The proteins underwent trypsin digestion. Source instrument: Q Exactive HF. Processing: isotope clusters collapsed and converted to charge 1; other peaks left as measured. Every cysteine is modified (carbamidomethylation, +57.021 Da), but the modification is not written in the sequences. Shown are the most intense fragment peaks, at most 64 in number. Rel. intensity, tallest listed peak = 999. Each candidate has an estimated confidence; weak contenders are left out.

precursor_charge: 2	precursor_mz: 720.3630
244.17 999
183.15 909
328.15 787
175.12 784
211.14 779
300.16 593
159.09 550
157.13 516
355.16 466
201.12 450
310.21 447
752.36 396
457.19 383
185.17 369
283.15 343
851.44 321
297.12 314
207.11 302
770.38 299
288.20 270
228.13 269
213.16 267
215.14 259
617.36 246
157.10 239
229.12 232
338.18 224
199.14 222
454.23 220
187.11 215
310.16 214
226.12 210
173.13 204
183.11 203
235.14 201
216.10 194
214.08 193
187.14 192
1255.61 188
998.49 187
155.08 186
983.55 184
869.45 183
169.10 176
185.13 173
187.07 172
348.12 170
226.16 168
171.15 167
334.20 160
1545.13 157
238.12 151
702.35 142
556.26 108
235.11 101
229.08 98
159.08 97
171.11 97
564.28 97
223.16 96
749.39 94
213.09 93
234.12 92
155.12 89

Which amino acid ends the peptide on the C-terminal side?
Arginine, symbol R.

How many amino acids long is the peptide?
Residue count: 13.

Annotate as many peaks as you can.
y1 +R (175.12), y6 (770.38), y7 +V (869.45), y8 +E (998.49), y11 +DAA (1255.61), b2 +AI (185.13), b3 +D (300.16), y6-H2O (752.36), y7-H2O (851.44), a2 (157.13)

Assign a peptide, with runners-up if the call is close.
#1 AIDAAEVAFETFR	99%

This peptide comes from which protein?
Succinate-semialdehyde dehydrogenase (SMACR_00212, A0A8S9A7Z7), residues 97 to 109.

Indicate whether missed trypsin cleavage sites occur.
Count: 0.

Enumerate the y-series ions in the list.
y1, y6, y7, y8 and y11.